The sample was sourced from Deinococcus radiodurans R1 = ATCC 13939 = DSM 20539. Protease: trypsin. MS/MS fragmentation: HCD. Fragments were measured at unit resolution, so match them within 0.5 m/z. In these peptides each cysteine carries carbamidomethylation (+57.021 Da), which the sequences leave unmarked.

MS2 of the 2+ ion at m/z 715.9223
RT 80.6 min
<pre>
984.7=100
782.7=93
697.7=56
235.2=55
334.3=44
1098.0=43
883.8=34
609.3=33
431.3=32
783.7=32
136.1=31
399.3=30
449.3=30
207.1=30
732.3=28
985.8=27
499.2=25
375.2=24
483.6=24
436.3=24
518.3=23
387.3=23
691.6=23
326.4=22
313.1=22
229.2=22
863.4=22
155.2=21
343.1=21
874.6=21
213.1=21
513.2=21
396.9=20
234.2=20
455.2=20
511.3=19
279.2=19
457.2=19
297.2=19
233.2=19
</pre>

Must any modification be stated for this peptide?
No, none.

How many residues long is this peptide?
14 residues long.

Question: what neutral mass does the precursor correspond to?
Subtract 1.00728 from the m/z and multiply the result by 2: 1429.830 Da.

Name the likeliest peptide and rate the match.
YAVLTTPGALAVVR [firm, 99%]

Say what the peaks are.
782.7 = y8 | 883.8 = y9 | 984.7 = y10 | 1098.0 = y11 | 235.2 = b2 | 334.3 = b3 | 874.6 = b9 | 207.1 = a2 | 783.7 = y8 isotope | 985.8 = y10 isotope

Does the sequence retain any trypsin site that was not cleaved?
Count: 0.